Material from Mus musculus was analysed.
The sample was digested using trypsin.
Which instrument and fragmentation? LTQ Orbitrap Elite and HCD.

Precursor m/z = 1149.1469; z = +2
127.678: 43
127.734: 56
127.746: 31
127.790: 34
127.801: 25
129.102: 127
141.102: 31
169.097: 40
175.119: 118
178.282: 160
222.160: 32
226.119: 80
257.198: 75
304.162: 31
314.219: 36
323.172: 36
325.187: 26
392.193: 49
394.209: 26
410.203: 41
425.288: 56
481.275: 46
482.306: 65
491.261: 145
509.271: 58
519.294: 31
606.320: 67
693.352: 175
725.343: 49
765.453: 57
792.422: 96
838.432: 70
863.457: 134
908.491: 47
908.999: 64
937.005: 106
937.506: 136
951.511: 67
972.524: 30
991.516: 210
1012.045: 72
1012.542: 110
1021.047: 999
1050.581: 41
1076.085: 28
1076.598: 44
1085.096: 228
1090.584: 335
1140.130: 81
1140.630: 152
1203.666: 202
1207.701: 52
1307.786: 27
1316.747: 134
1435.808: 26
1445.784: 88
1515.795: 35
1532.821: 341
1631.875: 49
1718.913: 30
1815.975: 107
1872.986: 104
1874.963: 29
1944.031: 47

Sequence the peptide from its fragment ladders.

The precursor m/z of 1149.1469 at charge 2+ translates to a neutral mass of 2296.279 Da.

y-ion ladder, read starting at the C-terminus, from H2O plus a proton (19.018):
y1 175.119: +156.101 = R
y2 304.162: +129.043 = E
y4 519.294: +215.132 = a gap consistent with K + S
y5 606.320: +87.026 = S
y6 693.352: +87.032 = S
y7 792.422: +99.070 = V
y8 863.457: +71.035 = A
y9 991.516: +128.059 = Q
y10 1090.584: +99.068 = V
y11 1203.666: +113.082 = L/I
y12 1316.747: +113.081 = L/I
y13 1445.784: +129.037 = E
y14 1532.821: +87.037 = S
y15 1631.875: +99.054 = V
y16 1718.913: +87.038 = S
y17 1815.975: +97.062 = P
y18 1872.986: +57.011 = G
y19 1944.031: +71.045 = A
From the last y ion to the intact peptide (MH+): 353.26 = an unread stretch

The b ladder begins at 1.007 (a proton) and is read from the N-terminus:
b2 257.198: +256.191 = a mass that would fit K + K
b4 425.288: +168.090 = a gap consistent with A + P
b5 482.306: +57.018 = G
b? 765.453: +283.147 = a gap consistent with P + W
b? 1207.701: +442.248 = an unread stretch

Across the two ladders, b 257.198 to the complement of y 1944.031: 97.06 = P

These steps get as far as (256.191 Da)PAGPSVSELLVQAVSS(215.132 Da)ER, leaving the gaps open. I and L are not distinguished.

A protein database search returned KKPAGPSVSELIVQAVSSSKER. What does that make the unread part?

The gap of 256.191 is KK, calculated 256.190.
The gap of 215.132 is SK, calculated 215.127.
Its calculated mass is 2296.275 Da, and the precursor gives 2296.279.

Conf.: 99%
Assigned peaks:
175.119 y1 +R
304.162 y2 +E
519.294 y4 +SK
606.320 y5 +S
693.352 y6 +S
792.422 y7 +V
863.457 y8 +A
991.516 y9 +Q
1090.584 y10 +V
1203.666 y11 +I
1316.747 y12 +L
1445.784 y13 +E
1532.821 y14 +S
1631.875 y15 +V
1718.913 y16 +S
1815.975 y17 +P
908.491 y17²⁺
1872.986 y18 +G
937.005 y18²⁺
1944.031 y19 +A
972.524 y19²⁺
1021.047 y20²⁺ +P
1085.096 y21²⁺ +K
257.198 b2 +KK
425.288 b4 +PA
482.306 b5 +G
765.453 b8 +PSV
1207.701 b12
1515.795 y14-NH3
1012.045 y20-H2O²⁺
1012.542 y20-NH3²⁺
1076.085 y21-H2O²⁺
1076.598 b11-H2O
1140.130 precursor-H2O²⁺
1140.630 precursor-NH3²⁺
141.102 int PA-CO
169.097 int PA
226.119 int PAG
323.172 int PAGP
410.203 int PAGPS
509.271 int PAGPSV
908.999 y17²⁺ isotope
937.506 y18²⁺ isotope